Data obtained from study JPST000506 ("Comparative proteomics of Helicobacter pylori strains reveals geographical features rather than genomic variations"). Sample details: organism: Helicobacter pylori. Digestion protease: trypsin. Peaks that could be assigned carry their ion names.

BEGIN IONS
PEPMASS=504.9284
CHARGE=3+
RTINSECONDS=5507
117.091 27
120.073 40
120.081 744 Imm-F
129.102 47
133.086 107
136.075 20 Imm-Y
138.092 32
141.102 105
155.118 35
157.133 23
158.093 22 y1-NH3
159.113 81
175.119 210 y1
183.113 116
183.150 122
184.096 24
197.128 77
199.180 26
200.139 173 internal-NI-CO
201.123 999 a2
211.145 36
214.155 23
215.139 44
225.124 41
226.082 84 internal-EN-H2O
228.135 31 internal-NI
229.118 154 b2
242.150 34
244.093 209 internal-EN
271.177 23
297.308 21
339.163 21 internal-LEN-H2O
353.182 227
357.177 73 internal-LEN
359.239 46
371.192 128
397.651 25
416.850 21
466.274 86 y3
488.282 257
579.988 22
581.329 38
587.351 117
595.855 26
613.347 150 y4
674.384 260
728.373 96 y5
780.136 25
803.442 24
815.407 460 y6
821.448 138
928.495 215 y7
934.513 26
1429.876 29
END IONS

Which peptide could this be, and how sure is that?
DLENIISDFYKR
P(correct): 99%